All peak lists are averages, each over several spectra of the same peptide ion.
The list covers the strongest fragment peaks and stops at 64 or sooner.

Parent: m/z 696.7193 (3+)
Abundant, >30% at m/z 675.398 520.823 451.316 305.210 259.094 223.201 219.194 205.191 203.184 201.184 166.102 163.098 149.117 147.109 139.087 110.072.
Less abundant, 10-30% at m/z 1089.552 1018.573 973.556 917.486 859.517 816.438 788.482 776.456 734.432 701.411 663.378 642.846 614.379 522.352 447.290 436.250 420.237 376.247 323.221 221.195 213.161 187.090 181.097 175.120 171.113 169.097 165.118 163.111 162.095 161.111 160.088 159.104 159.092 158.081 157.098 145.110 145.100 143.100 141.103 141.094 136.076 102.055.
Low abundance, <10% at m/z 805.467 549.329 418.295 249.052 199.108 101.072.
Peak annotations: immonium Y = 136.076, intact tag = 305.210, b1 = 376.247, y1 = 451.316, y2 = 614.379, b4 = 675.398, y3 = 701.411, b5 = 788.482, y4 = 816.438, b6 = 859.517, y5 = 917.486, b7 = 973.556
What it could be:
1. [+304.2054]-AIN[+0.9840]ALANPTTN[+0.9840]SYK[+304.2054]	99%
PTMs: an iTRAQ 8-plex tag on the N-terminus, deamidation on N3, deamidation on N11 and an iTRAQ 8-plex tag on K14 | Calculated monoisotopic mass: 2087.1360 Da | Cleavages seen: 10 of 13 | Protein: Glutamine synthetase (glnA, P0A9C5) | Residues: 308-321 | Organism: Escherichia coli | Residues the ladder does not order: I2-A4, P8-T9

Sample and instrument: Biological source: Escherichia coli. Fragmentation used: HCD.